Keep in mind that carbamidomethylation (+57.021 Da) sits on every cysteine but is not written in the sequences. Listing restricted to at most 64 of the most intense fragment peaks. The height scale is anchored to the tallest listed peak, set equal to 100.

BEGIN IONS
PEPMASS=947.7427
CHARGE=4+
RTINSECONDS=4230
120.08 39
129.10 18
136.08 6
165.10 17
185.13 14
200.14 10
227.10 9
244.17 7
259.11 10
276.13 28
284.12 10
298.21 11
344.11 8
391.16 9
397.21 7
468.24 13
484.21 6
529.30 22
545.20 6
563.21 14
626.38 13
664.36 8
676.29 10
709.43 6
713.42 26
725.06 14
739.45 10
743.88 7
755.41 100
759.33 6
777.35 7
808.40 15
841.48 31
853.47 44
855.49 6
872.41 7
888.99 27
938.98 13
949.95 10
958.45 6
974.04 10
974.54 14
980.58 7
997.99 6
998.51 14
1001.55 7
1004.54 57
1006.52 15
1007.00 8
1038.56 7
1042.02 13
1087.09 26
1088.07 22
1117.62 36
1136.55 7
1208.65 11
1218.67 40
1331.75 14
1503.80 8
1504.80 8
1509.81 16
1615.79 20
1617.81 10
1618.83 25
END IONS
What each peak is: 244.17 y(2) +PK | 739.45 y(6) | 1509.81 y(13) | 755.41 y(13)^2 | 853.47 y(15)^2 +PV | 888.99 y(16)^2 +A | 974.04 y(18)^2 +GL | 1038.56 y(19)^2 +E | 1087.09 y(20)^2 +P | 725.06 y(20)^3 | 200.14 b(2) +AK | 529.30 b(5) +LTD | 998.51 b(9) | 1208.65 b(11) +PI | 743.88 b(13)^2 +YD | 1615.79 b(14) +E | 808.40 b(14)^2 | 949.95 b(17)^2 +PEG | 1042.02 b(19)^2 +LA | 129.10 y(1)-H2O | 997.99 b(18)-NH3^2 | 284.12 int(PEG) | 397.21 int(PEGL) | 468.24 int(PEGLA) | 136.08 immonium Y | 974.54 y(18)^2 isotope
Candidate: AKLTDPKEDPIYDEPEGLAPVPPQGLYDLPREPK
Reliability: highly likely
Close rivals: nothing close
Modifications: none
Calculated monoisotopic mass: 3786.9356 Da
Mass error: +1.6 ppm
Intensity explained: 45%
Order taken from the database: A1-K2, L3-D5, P6-D9, P10-I11, Y12-D13, P20-V21, P22-D28, L29-E32, P33-K34

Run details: The biological material was derived from Homo sapiens. Sample details: extract: whole proteome; method: triplex SILAC (light/medium/heavy), basic reversed-phase fractionation, Q Exactive; silac mix: light DMSO, medium lenalidomide 1 uM, heavy lenalidomide 10 uM; fraction: 01. Proteins were subjected to digestion with trypsin. How were the ions fragmented? By HCD.